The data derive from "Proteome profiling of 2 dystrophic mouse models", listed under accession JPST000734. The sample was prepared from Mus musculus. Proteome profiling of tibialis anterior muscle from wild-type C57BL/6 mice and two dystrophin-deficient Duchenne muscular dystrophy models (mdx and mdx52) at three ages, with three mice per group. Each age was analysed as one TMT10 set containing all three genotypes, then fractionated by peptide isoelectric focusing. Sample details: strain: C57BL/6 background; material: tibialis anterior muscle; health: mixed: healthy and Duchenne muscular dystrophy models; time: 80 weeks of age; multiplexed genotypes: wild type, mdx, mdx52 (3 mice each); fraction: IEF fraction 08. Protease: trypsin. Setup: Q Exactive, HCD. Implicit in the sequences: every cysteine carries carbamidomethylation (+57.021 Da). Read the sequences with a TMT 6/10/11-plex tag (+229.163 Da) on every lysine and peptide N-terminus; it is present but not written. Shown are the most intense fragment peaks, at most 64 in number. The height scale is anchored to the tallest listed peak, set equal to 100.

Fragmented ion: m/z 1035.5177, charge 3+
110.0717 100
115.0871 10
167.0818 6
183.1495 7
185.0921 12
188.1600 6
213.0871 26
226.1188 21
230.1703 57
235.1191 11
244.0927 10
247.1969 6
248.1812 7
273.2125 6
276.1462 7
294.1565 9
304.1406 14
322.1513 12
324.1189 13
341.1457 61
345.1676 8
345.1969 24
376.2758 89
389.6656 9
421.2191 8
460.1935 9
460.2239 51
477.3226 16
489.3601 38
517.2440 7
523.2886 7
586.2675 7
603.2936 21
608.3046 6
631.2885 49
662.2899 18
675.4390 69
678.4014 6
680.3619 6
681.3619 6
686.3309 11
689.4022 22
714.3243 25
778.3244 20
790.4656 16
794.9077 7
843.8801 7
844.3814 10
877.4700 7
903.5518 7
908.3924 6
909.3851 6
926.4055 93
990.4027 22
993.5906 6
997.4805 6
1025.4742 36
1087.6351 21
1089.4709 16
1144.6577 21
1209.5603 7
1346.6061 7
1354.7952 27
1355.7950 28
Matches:
1. DDGNM(+15.99)PDVPSHPQDPLGPSLDWLK - very high, 99%
Calculated monoisotopic mass: 3103.5326 Da
Mass error: -0.4 ppm
Share of listed intensity explained: 81%
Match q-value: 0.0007
Measured neutral mass: 3103.531 Da
Residues the ladder does not order: P6-D7, P9-D14, P15-L16, P18-S19
Ion assignments: 110.0717 immonium H, 167.0818 int PS-18, 185.0921 int PS, 213.0871 int PD, 226.1188 int PQ, 230.1703 whole tag, 235.1191 int HP, 244.0927 int QD, 304.1406 int PSH-18, 322.1513 int PSH, 341.1457 int PQD, 345.1969 b_1, 376.2758 y_1, 421.2191 int VPSH, 460.2239 b_2, 489.3601 y_2, 517.2440 b_3, 603.2936 a_4, 608.3046 int PQDPLG, 631.2885 b_4, 662.2899 int PSHPQD, 675.4390 y_3, 714.3243 b_5-64, 778.3244 b_5, 790.4656 y_4, 903.5518 y_5, 926.4055 b_7-64, 990.4027 b_7, 1025.4742 b_8-64, 1087.6351 y_7, 1089.4709 b_8, 1144.6577 y_8, 1209.5603 b_10-64, 1354.7952 y_10, 1355.7950 y_10 13C